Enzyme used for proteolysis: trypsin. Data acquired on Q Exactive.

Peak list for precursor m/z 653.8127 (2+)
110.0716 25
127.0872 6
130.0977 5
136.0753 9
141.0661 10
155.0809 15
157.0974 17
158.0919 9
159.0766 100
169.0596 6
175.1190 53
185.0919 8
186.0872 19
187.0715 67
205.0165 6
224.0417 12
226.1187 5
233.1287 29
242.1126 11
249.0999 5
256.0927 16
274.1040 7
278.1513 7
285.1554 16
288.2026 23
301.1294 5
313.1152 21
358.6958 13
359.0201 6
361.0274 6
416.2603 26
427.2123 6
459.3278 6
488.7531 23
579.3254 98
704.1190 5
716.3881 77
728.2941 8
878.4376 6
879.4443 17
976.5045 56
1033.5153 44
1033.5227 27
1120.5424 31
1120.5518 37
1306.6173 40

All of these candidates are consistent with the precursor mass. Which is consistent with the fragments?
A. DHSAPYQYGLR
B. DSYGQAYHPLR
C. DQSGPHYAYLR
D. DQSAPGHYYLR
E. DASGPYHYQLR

Pick E, DASGPYHYQLR. Per candidate, the matched b and y ions number 2 for A, 2 for B, 4 for C, 4 for D and 14 for E.

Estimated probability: 0.99
Fragment matches: 159.0766 [a2]; 579.3254 [y4]; 716.3881 [y5]; 187.0715 [b2]; 976.5045 [y7]; 175.1190 [y1]; 1306.6173 [precursor]; 1120.5518 [y9]; 1033.5227 [y8]; 416.2603 [y3]; 110.0716 [imm H]; 488.7531 [y7^2+]; 288.2026 [y2]; 313.1152 [b4-18]; 879.4443 [y6]; 256.0927 [b3-18]; 155.0809 [internal-GP]; 358.6958 [y5^2+]; 242.1126 [internal-SGP]; 136.0753 [imm Y]; 158.0919 [y1-17]; 728.2941 [b7]; 274.1040 [b3]; 127.0872 [internal-GP-28]; 169.0596 [b2-18]; 301.1294 [internal-YH]